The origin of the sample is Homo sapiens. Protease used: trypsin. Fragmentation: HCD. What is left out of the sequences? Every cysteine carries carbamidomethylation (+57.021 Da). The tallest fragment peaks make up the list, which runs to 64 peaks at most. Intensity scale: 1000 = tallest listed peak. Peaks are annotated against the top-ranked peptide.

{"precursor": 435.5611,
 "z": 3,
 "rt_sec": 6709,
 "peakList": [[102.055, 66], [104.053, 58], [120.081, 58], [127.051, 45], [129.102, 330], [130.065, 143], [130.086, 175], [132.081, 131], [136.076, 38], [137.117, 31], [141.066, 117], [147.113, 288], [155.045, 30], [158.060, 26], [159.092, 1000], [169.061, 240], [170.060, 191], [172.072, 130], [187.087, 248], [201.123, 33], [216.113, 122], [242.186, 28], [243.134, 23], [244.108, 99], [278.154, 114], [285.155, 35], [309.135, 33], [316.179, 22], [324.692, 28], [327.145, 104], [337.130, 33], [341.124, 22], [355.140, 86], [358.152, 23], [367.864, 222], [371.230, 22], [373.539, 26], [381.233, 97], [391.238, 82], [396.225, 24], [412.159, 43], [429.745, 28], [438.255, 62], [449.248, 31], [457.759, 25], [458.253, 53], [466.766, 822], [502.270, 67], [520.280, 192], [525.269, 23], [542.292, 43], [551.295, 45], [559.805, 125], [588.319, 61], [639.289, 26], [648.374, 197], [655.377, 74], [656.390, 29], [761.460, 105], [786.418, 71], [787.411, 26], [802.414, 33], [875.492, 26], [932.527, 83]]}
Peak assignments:
102.06	a1
104.05	immonium M
129.10	y1-H2O
130.09	y1-NH3
147.11	y1
159.09	immonium W
169.06	b2-H2O
172.07	internal-GN
216.11	internal-GW-CO
242.19	internal-LK
243.13	internal-EL
244.11	internal-GW
278.15	y2
285.16	internal-GNL
316.18	y5-NH3 2+
324.69	y5 2+
355.14	b3-H2O
358.15	internal-WGN
371.23	internal-LKE
373.54	y9 3+
381.23	y6 2+
391.24	y3
412.16	b4-H2O
429.75	y7-NH3 2+
438.26	y7 2+
457.76	y8-H2O 2+
458.25	y8-NH3 2+
466.77	y8 2+
502.27	y4-H2O
520.28	y4
551.30	y9-NH3 2+
559.81	y9 2+
588.32	y10 2+
639.29	b6-H2O
648.37	y5
761.46	y6
932.53	y8
Top hit: EGWGNLKELMK
ID confidence: high
Explained intensity: 73% | Bonds covered: 10 of 10 | Organism: Homo sapiens | Residues whose order the peaks leave open: none